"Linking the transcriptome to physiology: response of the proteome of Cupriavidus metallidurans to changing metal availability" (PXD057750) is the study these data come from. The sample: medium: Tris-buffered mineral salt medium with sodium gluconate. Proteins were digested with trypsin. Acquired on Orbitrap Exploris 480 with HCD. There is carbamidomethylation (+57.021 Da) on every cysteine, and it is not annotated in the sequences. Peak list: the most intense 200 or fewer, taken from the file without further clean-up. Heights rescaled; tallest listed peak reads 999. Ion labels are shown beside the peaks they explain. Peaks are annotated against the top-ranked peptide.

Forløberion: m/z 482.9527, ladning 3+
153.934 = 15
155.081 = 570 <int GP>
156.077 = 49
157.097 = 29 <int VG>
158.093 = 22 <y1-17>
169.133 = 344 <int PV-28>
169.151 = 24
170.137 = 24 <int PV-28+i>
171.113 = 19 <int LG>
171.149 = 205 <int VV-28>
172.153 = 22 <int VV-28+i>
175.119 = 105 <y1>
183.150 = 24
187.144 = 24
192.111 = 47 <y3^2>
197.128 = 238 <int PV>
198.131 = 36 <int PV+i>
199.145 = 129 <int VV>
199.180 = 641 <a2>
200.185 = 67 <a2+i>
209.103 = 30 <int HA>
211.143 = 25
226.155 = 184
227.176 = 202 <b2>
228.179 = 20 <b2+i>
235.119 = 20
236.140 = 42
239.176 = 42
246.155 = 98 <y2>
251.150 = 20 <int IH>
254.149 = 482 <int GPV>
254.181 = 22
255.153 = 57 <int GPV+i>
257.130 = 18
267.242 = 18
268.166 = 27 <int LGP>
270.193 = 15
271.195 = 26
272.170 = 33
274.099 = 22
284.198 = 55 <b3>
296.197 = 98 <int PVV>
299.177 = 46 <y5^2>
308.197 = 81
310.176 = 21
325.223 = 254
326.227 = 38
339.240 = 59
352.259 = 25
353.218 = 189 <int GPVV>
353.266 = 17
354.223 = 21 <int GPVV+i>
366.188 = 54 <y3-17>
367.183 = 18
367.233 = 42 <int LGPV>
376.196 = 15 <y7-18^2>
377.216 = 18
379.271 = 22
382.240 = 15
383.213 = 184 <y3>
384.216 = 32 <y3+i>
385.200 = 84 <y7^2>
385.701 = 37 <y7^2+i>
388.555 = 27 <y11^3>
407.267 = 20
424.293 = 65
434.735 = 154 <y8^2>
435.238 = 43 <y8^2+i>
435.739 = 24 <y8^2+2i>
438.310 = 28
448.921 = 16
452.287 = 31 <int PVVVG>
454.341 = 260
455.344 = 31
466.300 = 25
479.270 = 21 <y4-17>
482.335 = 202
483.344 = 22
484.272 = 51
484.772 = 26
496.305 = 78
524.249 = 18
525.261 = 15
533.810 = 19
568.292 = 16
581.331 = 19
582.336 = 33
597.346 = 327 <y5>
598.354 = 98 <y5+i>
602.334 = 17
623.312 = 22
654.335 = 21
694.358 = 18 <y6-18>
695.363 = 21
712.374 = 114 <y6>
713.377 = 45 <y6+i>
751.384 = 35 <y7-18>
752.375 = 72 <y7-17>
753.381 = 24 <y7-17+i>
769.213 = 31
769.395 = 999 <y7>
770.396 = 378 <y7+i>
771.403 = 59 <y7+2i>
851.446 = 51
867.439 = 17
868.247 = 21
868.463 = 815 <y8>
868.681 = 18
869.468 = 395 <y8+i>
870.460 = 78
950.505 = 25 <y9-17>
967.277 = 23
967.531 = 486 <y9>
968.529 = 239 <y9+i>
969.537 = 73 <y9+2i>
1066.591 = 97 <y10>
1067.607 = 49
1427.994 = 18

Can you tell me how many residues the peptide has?
14 residues long.

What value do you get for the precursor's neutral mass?
The calculation (m/z − 1.00728) × 3 returns 1445.836 Da.

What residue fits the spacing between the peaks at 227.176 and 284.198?
A difference of 57.022 is observed; it matches glycine (G), residue mass 57.021.

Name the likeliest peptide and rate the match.
ILGPVVVGDTIHAR (confidence 0.99)